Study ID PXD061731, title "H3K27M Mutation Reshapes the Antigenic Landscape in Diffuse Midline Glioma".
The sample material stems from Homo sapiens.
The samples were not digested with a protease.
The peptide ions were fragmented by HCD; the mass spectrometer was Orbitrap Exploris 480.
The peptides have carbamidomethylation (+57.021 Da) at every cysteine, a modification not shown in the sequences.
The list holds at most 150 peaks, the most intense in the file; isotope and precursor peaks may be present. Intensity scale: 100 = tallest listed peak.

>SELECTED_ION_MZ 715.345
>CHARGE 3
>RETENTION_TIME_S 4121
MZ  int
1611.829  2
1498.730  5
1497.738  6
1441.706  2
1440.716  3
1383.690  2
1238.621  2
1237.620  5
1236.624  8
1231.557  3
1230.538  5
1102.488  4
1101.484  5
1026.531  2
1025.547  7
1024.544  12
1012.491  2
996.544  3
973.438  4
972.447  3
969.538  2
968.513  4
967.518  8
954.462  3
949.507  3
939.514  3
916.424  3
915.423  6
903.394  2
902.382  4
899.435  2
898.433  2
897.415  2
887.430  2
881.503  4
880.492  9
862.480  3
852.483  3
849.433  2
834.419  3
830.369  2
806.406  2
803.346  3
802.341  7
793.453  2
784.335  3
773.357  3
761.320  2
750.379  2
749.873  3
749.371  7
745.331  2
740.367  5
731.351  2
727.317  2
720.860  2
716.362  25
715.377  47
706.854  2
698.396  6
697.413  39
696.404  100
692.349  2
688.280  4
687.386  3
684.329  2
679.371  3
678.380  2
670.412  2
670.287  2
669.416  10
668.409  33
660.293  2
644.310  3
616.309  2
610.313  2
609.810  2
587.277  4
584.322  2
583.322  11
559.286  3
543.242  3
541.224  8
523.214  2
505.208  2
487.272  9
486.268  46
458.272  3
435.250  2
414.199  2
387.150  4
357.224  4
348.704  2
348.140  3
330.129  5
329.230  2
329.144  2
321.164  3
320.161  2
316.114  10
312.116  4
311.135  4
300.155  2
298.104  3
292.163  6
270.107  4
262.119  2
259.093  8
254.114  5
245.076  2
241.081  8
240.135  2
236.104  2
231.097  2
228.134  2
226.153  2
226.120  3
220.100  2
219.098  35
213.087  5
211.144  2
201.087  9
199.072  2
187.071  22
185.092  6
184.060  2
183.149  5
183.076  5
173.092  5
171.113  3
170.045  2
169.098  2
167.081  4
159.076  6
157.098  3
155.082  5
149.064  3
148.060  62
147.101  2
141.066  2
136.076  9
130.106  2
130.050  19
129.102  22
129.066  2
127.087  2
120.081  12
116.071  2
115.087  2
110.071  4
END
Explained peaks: 148.060 = y1 +E; 219.098 = y2 +A; 348.140 = y3 +E; 357.224 = b3 +RSL; 486.268 = b4 +E; 583.322 = b5 +P; 292.163 = b5²⁺; 696.404 = b6 +L; 348.704 = b6²⁺; 793.453 = b7 +P; 880.492 = b8 +S; 967.518 = b9 +S; 1024.544 = b10 +G; 1236.624 = b12 +PD; 1383.690 = b13 +F; 692.349 = b13²⁺; 1440.716 = b14 +G; 720.860 = b14²⁺; 1497.738 = b15 +G; 749.371 = b15²⁺; 834.419 = b17²⁺ +LG; 130.050 = y1-H2O; 201.087 = y2-H2O; 330.129 = y3-H2O; 679.371 = b6-NH3; 862.480 = b8-H2O; 949.507 = b9-H2O; 609.810 = b12-H2O²⁺; 740.367 = b15-H2O²⁺; 954.462 = b19-H2O²⁺; 329.230 = a3; 458.272 = a4; 668.409 = a6; 996.544 = a10; 127.087 = int. GP-CO; 155.082 = int. GP; 157.098 = int. PS-CO; 159.076 = int. GE-CO; 167.081 = int. PS-H2O; 171.113 = int. GL; 183.149 = int. PL-CO; 185.092 = int. PS; 187.071 = int. GE; 211.144 = int. PL; 213.087 = int. PD; 228.134 = int. GGL; 231.097 = int. EE-CO; 241.081 = int. EE-H2O; 259.093 = int. EE; 262.119 = int. FGG; 270.107 = int. GPD; 298.104 = int. GEE-H2O; 300.155 = int. LGE; 316.114 = int. GEE; 329.144 = int. PSSG; 387.150 = int. GEEA; 541.224 = int. PSSGPD; 120.081 = immonium F; 149.064 = y1 iso1; 220.100 = y2 iso1; 487.272 = b4 iso1; 584.322 = b5 iso1; 610.313 = b12-H2O²⁺ iso1; 669.416 = a6 iso1; 697.413 = b6 iso1; 749.873 = b15²⁺ iso1; 750.379 = b15²⁺ iso2; 881.503 = b8 iso1; 1025.547 = b10 iso1; 1237.620 = b12 iso1; 1238.621 = b12 iso2; 1498.730 = b15 iso1
Call: RSLEPLPSSGPDFGGLGEEAE, probability 99%
Monoisotopic mass: 2143.0069 Da | Cleavages seen: 16 of 20 | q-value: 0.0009 | Protein match: Sorting and assembly machinery component 50 homolog (SAMM50, Q9Y512) | Location: 7-27 | Observed mass: 2143.013 Da